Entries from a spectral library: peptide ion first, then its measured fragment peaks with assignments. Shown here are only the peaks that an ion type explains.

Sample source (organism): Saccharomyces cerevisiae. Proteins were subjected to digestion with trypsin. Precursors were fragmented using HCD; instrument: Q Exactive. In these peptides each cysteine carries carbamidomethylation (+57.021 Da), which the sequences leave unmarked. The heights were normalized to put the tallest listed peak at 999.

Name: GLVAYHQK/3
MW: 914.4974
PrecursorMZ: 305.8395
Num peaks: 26
129.102 81 y1-H2O+
130.086 44 y1-NH3+
136.075 185 Y immonium
143.118 999 a2+
147.113 34 y1+
171.112 154 b2+
206.618 16 y3++
257.160 114 y2-H2O+
258.144 168 y2-NH3+
266.124 187 internal HQ
273.134 39 internal YH-CO
275.171 127 y2+
288.150 55 y4++
301.129 242 internal YH
323.668 58 y5++
372.166 181 internal AYH
373.203 12 y6++
394.219 17 y3-H2O+
395.204 14 y3-NH3+
412.229 226 y3+
429.187 75 internal YHQ
500.224 77 internal AYHQ
558.265 21 y4-NH3+
575.292 174 y4+
629.302 22 y5-NH3+
646.329 232 y5+
Reliability: 0.99

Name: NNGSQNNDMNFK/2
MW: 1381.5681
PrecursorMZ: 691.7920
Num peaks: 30
120.080 195 F immonium
129.102 369 y1-H2O+
130.086 253 y1-NH3+
147.112 594 y1+
201.097 74 a2+
212.065 879 b2-NH3+
229.092 999 b2+
246.089 68 internal MN
268.103 80 b3-H2O+
269.087 640 b3-NH3+
276.169 144 y2-H2O+
286.113 366 b3+
294.180 865 y2+
344.118 69 internal NND
355.134 161 b4-H2O+
356.118 244 b4-NH3+
391.197 244 y3-NH3+
408.222 762 y3+
539.262 618 y4+
654.289 399 y5+
751.306 110 y6-NH3+
768.332 463 y6+
865.350 269 y7-NH3+
882.374 966 y7+
993.408 334 y8-NH3+
1010.433 281 y8+
1080.438 70 y9-NH3+
1097.464 375 y9+
1137.460 131 y10-NH3+
1154.485 627 y10+
Reliability: 0.99